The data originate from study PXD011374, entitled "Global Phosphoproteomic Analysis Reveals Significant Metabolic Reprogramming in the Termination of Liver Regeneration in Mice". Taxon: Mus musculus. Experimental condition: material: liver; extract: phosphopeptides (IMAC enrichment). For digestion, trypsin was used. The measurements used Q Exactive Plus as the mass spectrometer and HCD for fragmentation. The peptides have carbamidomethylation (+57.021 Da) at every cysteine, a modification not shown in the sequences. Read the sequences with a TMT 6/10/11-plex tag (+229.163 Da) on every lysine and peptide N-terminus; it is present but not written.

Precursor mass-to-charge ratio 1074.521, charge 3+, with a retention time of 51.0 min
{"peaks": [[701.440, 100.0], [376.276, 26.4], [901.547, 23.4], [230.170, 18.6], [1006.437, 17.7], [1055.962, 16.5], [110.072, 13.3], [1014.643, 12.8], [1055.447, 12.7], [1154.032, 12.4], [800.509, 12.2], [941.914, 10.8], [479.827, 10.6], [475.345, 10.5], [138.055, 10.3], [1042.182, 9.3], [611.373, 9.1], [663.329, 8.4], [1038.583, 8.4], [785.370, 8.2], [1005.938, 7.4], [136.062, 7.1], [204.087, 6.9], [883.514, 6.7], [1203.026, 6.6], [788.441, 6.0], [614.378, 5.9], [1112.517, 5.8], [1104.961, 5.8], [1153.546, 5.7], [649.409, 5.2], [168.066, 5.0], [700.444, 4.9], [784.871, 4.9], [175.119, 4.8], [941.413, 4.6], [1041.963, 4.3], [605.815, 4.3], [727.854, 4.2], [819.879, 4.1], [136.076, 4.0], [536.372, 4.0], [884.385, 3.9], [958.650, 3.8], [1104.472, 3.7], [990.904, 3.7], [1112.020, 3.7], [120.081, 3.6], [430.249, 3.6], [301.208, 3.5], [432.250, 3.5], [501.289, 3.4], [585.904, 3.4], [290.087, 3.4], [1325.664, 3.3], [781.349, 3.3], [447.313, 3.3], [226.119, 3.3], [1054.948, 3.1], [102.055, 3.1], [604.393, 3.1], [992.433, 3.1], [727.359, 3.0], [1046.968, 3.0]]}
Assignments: 376.276 = y1+ | 475.345 = y2+ | 604.393 = y3+ | 701.440 = y4+ | 800.509 = y5+ | 901.547 = y6+ | 1014.643 = y7+ | 301.208 = b1+ | 430.249 = b2+ | 501.289 = b3+ | 614.378 = b4+ | 788.441 = b6+ | 1038.583 = b8+ | 605.815 = b10++ | 1325.664 = b11+ | 663.329 = b11++ | 727.359 = b12++ | 784.871 = b13++ | 1054.948 = b17++ | 1104.472 = b18++ | 883.514 = b7-H2O+ | 941.413 = b16-H3PO4++ | 1005.938 = b17-H3PO4++ | 1112.020 = b19-H3PO4++ | 1203.026 = b20-NH3++ | 102.055 = imm(E) | 110.072 = imm(H) | 230.170 = tag ion | 727.854 = b12++ iso1 | 785.370 = b13++ iso1 | 1112.517 = b19-H3PO4++ iso1
Match: AEALSSLHGDDQDS(ph)EDEVLTVPEVK
Confidence: 99%
Modified residues: phosphorylation on S14 | Matched intensity: 61% | Backbone bonds with an ion: 18 of 24 | From protein: Cation-independent mannose-6-phosphate receptor (Igf2r, Q07113) | Residues: 2388-2412 | Organism: Mus musculus | Precursor neutral mass: 3220.541 Da